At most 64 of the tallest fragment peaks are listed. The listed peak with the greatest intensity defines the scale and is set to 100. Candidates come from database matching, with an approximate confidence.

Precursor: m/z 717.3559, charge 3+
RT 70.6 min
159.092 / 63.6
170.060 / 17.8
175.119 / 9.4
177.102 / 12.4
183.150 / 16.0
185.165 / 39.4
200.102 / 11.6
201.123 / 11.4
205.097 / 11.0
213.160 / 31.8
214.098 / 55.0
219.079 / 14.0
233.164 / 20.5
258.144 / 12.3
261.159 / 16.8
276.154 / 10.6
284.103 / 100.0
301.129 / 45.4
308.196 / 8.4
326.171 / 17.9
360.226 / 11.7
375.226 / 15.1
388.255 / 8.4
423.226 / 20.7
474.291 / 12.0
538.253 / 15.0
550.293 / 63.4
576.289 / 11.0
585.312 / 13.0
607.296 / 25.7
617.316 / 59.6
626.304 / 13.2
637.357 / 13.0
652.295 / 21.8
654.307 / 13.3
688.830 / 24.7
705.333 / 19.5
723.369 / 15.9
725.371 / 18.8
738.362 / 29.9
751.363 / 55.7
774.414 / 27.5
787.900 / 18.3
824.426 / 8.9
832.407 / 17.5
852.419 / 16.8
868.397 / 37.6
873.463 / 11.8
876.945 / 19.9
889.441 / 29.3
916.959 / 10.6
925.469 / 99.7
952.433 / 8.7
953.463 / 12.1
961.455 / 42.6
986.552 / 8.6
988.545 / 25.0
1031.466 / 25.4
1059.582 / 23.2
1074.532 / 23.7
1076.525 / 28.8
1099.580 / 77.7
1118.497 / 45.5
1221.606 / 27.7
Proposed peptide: WNPPLDDGGVPIDHYVVEK [high, 99%]
Chemical formula: C99H144N24O30
Bonds covered: 9 of 18
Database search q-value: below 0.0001
Precursor neutral mass: 2149.046 Da
Residues the ladder does not order: W1-N2, P4-V10, P11-I12, E18-K19
Annotated peaks: y2 (276.154) | y3 (375.226) | y4 (474.291) | y5 (637.357) | y6 (774.414) | y7 (889.441) | y9 (1099.580) | y9++ (550.293) | y16++ (876.945) | y17++ (925.469) | y17+++ (617.316) | b2 (301.129) | y2-H2O (258.144) | y17-NH3++ (916.959) | b2-NH3 (284.103) | b6-H2O (705.333) | internal PPL (308.196) | internal PLD (326.171) | internal PPLD (423.226) | internal PPLDD (538.253) | W immonium (159.092)

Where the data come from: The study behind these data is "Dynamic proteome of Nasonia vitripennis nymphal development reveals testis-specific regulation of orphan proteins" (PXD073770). The biological material was derived from Nasonia vitripennis. The protease used was trypsin. For these measurements the instrument was Q Exactive HF.